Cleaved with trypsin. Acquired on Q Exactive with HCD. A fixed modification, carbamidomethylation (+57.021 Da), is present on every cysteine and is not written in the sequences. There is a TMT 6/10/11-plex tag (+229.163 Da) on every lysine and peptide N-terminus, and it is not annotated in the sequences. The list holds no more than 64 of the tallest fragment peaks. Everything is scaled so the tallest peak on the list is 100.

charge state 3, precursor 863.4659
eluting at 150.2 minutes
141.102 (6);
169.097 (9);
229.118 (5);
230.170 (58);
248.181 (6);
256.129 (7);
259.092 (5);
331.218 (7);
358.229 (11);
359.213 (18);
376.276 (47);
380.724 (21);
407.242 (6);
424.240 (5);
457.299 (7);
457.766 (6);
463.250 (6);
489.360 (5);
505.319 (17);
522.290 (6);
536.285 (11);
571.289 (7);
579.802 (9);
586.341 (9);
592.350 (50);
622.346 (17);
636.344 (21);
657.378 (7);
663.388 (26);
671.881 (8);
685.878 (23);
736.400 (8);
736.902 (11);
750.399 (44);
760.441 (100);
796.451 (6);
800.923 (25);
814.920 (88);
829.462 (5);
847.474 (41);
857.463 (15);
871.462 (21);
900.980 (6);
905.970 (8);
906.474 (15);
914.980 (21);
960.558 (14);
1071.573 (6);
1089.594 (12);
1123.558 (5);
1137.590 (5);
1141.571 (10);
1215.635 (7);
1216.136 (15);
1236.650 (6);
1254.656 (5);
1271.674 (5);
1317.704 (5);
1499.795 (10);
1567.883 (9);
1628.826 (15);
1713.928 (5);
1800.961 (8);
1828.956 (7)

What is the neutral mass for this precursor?
It is 2587.376 Da, since (m/z − 1.00728) × 3 gives that value.

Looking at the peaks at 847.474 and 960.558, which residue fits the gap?
The residue mass of leucine or isoleucine (L/I) is 113.084, which matches the gap of 113.084.

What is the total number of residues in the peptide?
Number of residues: 19.

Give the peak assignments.
376.276	y1+
505.319	y2+
592.350	y3+
663.388	y4+
760.441	y5+
380.724	y5++
847.474	y6+
424.240	y6++
960.558	y7+
1089.594	y8+
1317.704	y10+
359.213	b1+
586.341	b3+
657.378	b4+
407.242	b5++
1071.573	b7+
536.285	b7++
579.802	b8++
1271.674	b9+
636.344	b9++
685.878	b10++
1499.795	b11+
750.399	b11++
1628.826	b12+
814.920	b12++
871.462	b13++
1828.956	b14+
914.980	b14++
829.462	y6-H2O+
796.451	b5-NH3+
463.250	b6-NH3++
1141.571	b8-NH3+
571.289	b8-NH3++
1254.656	b9-NH3+
905.970	b14-H2O++
331.218	a1+
1800.961	a14+
857.463	parent-H2O+++
141.102	PA-CO internal
169.097	PA internal
229.118	VE internal
256.129	SPA internal
259.092	EE internal
230.170	tag ion
906.474	b14-H2O++ M+1

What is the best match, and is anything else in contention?
EINAREESLVEELSPASEK - confident

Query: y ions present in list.
y1, y2, y3, y4, y5, y6, y7, y8 and y10.

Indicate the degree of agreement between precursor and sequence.
The deviation from the calculated m/z of 863.4655 is +0.5 ppm.

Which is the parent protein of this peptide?
Bcl-2-like protein 13 (BCL2L13, Q9BXK5), residues 413 to 431.

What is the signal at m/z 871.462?
Identity of m/z 871.462: b13++ - the first 13 residues (EINAREESLVEEL), charge 2+.